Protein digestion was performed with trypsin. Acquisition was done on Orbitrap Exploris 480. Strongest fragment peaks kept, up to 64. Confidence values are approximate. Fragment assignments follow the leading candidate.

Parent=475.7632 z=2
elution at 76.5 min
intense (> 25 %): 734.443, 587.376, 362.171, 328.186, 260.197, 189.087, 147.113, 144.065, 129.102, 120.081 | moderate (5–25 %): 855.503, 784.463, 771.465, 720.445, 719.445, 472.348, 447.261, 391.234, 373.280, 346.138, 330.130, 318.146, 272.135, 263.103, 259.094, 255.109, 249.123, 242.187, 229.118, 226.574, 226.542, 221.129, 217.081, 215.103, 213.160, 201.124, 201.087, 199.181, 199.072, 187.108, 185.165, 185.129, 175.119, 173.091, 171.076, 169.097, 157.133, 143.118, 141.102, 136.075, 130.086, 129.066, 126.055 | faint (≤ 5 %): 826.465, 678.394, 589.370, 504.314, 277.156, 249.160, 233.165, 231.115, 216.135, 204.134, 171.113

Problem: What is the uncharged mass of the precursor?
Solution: 949.512 Da, calculated as (m/z − 1.00728) × 2.

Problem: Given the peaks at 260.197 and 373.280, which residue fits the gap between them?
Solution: Here the gap is 113.083, a match for leucine or isoleucine (L/I) with its residue mass of 113.084.

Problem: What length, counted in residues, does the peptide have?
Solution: It contains 8 residues.

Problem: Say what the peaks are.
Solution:
147.113: y(1)
260.197: y(2)
373.280: y(3)
472.348: y(4)
587.376: y(5)
734.443: y(6)
217.081: b(2)
129.102: y(1)-H2O
130.086: y(1)-NH3
242.187: y(2)-H2O
199.072: b(2)-H2O
346.138: b(3)-H2O
189.087: a(2)
185.165: internal-VL-CO
187.108: internal-DV-CO
213.160: internal-VL
215.103: internal-DV
221.129: internal-TF-CO
231.115: internal-TF-H2O
249.123: internal-TF
263.103: internal-FD
328.186: internal-DVL
362.171: internal-FDV
120.081: immonium F

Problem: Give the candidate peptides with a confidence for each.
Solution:
- DTFDVLLK	almost certain, 99%